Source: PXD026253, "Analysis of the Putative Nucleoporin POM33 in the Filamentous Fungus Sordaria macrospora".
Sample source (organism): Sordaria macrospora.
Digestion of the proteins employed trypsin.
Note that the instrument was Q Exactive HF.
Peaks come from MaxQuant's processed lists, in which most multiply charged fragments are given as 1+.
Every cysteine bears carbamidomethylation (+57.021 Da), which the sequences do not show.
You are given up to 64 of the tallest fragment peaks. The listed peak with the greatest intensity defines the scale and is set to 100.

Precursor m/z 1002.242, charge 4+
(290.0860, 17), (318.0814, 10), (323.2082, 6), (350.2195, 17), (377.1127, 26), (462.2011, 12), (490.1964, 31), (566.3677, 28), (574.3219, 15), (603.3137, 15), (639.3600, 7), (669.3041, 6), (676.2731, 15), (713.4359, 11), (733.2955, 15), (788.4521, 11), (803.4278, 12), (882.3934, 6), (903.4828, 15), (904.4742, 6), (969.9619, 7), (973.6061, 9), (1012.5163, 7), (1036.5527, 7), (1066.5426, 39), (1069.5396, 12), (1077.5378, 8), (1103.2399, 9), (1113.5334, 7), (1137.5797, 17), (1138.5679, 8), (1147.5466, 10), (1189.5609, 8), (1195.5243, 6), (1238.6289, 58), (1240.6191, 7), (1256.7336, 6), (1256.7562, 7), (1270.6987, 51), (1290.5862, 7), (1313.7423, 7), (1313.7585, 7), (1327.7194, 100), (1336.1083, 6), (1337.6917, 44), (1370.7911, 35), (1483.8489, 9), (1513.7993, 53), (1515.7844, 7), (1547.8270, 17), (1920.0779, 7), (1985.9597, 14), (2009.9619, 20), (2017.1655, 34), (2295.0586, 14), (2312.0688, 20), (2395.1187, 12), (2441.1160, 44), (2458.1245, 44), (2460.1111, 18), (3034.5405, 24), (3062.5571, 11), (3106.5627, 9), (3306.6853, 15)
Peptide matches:
* VHIFAATSQNWLAM[Oxidation]SHGAASQSM[Oxidation]PIVTAYDTLGAEGLK (fairly high)
PTMs: oxidation on M14 and oxidation on M23
Calculated monoisotopic mass: 4004.9401 Da
Bond coverage: 14 of 37
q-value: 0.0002
Protein match: AMP-dependent synthetase/ligase domain-containing protein (SMACR_01764, A0A8S9A0U6)
Residues: 151-188
Organism: Sordaria macrospora
Neutral mass: 4004.939 Da
Order not fixed by the main ion series: V1-I3, F4-A6, T7-N10, W11-A18, S20-S22, P24-I25, T31-L32, G33-K38
Fragment assignments:
(290.0860, 17) ?, (318.0814, 10) ?, (323.2082, 6) ?, (350.2195, 17) b3, (377.1127, 26) ?, (462.2011, 12) ?, (490.1964, 31) ?, (566.3677, 28) ?, (574.3219, 15) y6, (603.3137, 15) ?, (639.3600, 7) b6, (669.3041, 6) ?, (676.2731, 15) ?, (713.4359, 11) ?, (733.2955, 15) ?, (788.4521, 11) y8, (803.4278, 12) ?, (882.3934, 6) ?, (903.4828, 15) y9, (904.4742, 6) ?, (969.9619, 7) b18++, (973.6061, 9) ?, (1012.5163, 7) ?, (1036.5527, 7) ?, (1066.5426, 39) y10, (1069.5396, 12) b10, (1077.5378, 8) ?, (1103.2399, 9) ?, (1113.5334, 7) ?, (1137.5797, 17) y11, (1138.5679, 8) ?, (1147.5466, 10) b22-H2O++, (1189.5609, 8) ?, (1195.5243, 6) ?, (1238.6289, 58) y12, (1240.6191, 7) ?, (1256.7336, 6) ?, (1256.7562, 7) ?, (1270.6987, 51) ?, (1290.5862, 7) ?, (1313.7423, 7) ?, (1313.7585, 7) ?, (1327.7194, 100) ?, (1336.1083, 6) ?, (1337.6917, 44) y13, (1370.7911, 35) ?, (1483.8489, 9) ?, (1513.7993, 53) ?, (1515.7844, 7) ?, (1547.8270, 17) y15, (1920.0779, 7) ?, (1985.9597, 14) ?, (2009.9619, 20) b19, (2017.1655, 34) ?, (2295.0586, 14) b22-NH3, (2312.0688, 20) b22, (2395.1187, 12) b23-CH4SO, (2441.1160, 44) b23-H2O, (2458.1245, 44) ?, (2460.1111, 18) ?, (3034.5405, 24) ?, (3062.5571, 11) ?, (3106.5627, 9) ?, (3306.6853, 15) ?